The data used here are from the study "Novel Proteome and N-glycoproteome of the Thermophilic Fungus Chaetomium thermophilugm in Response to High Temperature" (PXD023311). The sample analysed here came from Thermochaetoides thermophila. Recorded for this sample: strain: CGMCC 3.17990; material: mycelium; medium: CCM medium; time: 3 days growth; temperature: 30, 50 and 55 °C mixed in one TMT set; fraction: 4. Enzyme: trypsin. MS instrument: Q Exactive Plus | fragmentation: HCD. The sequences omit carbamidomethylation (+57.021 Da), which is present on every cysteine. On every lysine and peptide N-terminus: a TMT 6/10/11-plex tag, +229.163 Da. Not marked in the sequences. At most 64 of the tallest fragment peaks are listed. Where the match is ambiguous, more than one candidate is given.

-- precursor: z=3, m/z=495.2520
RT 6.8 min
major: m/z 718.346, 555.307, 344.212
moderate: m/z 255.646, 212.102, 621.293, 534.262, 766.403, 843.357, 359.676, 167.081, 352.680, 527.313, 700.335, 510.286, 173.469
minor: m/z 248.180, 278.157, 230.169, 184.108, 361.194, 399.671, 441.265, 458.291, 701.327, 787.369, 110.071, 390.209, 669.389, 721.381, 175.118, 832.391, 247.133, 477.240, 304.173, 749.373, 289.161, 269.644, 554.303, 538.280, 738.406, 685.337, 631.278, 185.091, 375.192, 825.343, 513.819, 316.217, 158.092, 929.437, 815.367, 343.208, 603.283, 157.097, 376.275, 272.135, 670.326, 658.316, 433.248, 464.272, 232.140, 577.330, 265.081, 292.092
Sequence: NPNPNPSGSTGGR (99%)
PTMs: only the fixed ones
Calculated monoisotopic mass: 1482.7378 Da
Mass error: -2.4 ppm
Protein: 2,4-dienoyl-CoA reductase [(3E)-enoyl-CoA-producing] (CTHT_0030520, G0S3T0)
Residues the ladder does not order: none
Fragment assignments: 157.097 = internal PS-CO, 158.092 = y1-NH3, 167.081 = internal PS-H2O, 175.118 = y1, 184.108 = internal PN-CO, 185.091 = internal PS, 212.102 = internal PN, 230.169 = cleaved tag, 232.140 = y2, 272.135 = y3-NH3, 289.161 = y3, 316.217 = a1, 344.212 = b1, 359.676 = y8++, 390.209 = y4, 441.265 = b2, 477.240 = y5, 527.313 = a3, 534.262 = y6, 538.280 = b3-NH3, 555.307 = b3, 603.283 = y7-H2O, 621.293 = y7, 700.335 = y8-H2O, 718.346 = y8, 738.406 = a5, 749.373 = b5-NH3, 766.403 = b5, 815.367 = y9-NH3, 832.391 = y9, 929.437 = y10